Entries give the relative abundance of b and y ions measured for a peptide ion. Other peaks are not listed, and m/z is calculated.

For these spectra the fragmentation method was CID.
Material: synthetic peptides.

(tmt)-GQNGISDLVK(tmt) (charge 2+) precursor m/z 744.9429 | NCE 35
MZ: 376.28 | I: 40 | id: y1
MZ: 415.25 | I: 7 | id: b2
MZ: 475.34 | I: 13 | id: y2
MZ: 529.29 | I: 20 | id: b3
MZ: 586.31 | I: 13 | id: b4
MZ: 588.43 | I: 100 | id: y3
MZ: 699.40 | I: 33 | id: b5
MZ: 703.46 | I: 20 | id: y4
MZ: 786.43 | I: 7 | id: b6
MZ: 790.49 | I: 27 | id: y5
MZ: 901.46 | I: 100 | id: b7
MZ: 903.57 | I: 7 | id: y6
MZ: 960.59 | I: 20 | id: y7
MZ: 1014.54 | I: 20 | id: b8
MZ: 1074.64 | I: 13 | id: y8
MZ: 1113.61 | I: 33 | id: b9

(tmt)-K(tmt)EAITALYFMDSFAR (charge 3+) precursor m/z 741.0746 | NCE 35
MZ: 246.16 | I: 1 | id: y2
MZ: 294.22 | I: 3 | id: b1^2+
MZ: 358.74 | I: 26 | id: b2^2+
MZ: 393.22 | I: 2 | id: y3
MZ: 394.26 | I: 26 | id: b3^2+
MZ: 437.20 | I: 14 | id: y7^2+
MZ: 450.80 | I: 28 | id: b4^2+
MZ: 480.26 | I: 48 | id: y4
MZ: 501.32 | I: 30 | id: b5^2+
MZ: 536.84 | I: 66 | id: b6^2+
MZ: 587.43 | I: 3 | id: b1
MZ: 593.38 | I: 100 | id: b7^2+
MZ: 595.28 | I: 14 | id: y5
MZ: 610.79 | I: 1 | id: y10^2+
MZ: 661.32 | I: 6 | id: y11^2+
MZ: 674.92 | I: 55 | id: b8^2+
MZ: 716.47 | I: 10 | id: b2
MZ: 717.86 | I: 5 | id: y12^2+
MZ: 726.32 | I: 39 | id: y6
MZ: 748.45 | I: 16 | id: b9^2+
MZ: 787.51 | I: 5 | id: b3
MZ: 813.97 | I: 6 | id: b10^2+
MZ: 817.90 | I: 2 | id: y14^2+
MZ: 871.48 | I: 44 | id: b11^2+
MZ: 873.39 | I: 40 | id: y7
MZ: 900.59 | I: 8 | id: b4
MZ: 915.00 | I: 6 | id: b12^2+
MZ: 988.53 | I: 3 | id: b13^2+
MZ: 1001.64 | I: 5 | id: b5
MZ: 1024.05 | I: 8 | id: b14^2+
MZ: 1036.46 | I: 39 | id: y8
MZ: 1072.68 | I: 4 | id: b6
MZ: 1149.54 | I: 15 | id: y9
MZ: 1185.76 | I: 6 | id: b7
MZ: 1220.58 | I: 8 | id: y10
MZ: 1321.62 | I: 10 | id: y11
MZ: 1348.82 | I: 2 | id: b8
MZ: 1434.71 | I: 3 | id: y12
MZ: 1505.75 | I: 2 | id: y13

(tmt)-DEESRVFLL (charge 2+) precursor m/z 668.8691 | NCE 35
MZ: 245.19 | I: 2 | id: y2
MZ: 345.20 | I: 18 | id: b1
MZ: 423.71 | I: 26 | id: b5^2+
MZ: 473.25 | I: 9 | id: b6^2+
MZ: 474.24 | I: 19 | id: b2
MZ: 546.78 | I: 21 | id: b7^2+
MZ: 603.28 | I: 100 | id: b3
MZ: 647.42 | I: 3 | id: y5
MZ: 690.31 | I: 4 | id: b4
MZ: 734.46 | I: 46 | id: y6
MZ: 846.42 | I: 2 | id: b5
MZ: 863.50 | I: 11 | id: y7
MZ: 992.54 | I: 17 | id: y8
MZ: 1092.55 | I: 2 | id: b7